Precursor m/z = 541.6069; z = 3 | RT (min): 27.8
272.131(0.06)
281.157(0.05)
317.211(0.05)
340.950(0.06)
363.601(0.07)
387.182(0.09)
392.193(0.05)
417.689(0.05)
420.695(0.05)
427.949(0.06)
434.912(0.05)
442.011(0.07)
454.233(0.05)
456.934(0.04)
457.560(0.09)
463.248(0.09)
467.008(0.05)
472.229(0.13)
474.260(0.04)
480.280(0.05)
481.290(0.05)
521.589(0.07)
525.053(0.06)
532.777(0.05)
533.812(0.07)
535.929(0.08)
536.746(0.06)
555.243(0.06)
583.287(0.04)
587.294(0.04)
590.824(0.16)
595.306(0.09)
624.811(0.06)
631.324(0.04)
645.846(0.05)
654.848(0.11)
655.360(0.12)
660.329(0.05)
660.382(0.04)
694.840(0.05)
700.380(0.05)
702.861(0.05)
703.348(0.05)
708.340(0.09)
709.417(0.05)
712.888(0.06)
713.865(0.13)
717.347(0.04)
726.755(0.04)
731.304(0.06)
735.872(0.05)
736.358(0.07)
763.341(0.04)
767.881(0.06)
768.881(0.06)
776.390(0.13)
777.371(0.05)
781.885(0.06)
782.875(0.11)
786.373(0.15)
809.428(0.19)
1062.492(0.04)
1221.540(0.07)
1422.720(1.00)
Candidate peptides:
1. AENEDRVTIDYLGK (strong)
Intensity explained: 37%
Bonds covered: 6 of 13
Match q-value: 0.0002
Protein match: Trigger factor (tig, Q57DK9)
Residues: 166-179
Stretches of unproven order: E4-V7, T8-I9, Y11-K14
Labelled peaks: y4+ 480.280 | y5+ 595.306 | y7+ 809.428 | y11++ 654.848 | y12+ 1422.720 | y13++ 776.390 | y4-NH3+ 463.248 | y11-H2O++ 645.846 | y12-H2O++ 702.861 | y12-NH3++ 703.348 | y13-NH3++ 767.881 | p-NH3+++ 535.929

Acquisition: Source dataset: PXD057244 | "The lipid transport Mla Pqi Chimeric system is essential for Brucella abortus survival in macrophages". The analysed material came from Brucella abortus. Conditions of this sample: material: cell lysate; extract: Strep-tag affinity pull-down of MpcA (MagStrep XT beads). Proteolysis: trypsin. The instrument in this experiment was timsTOF Pro.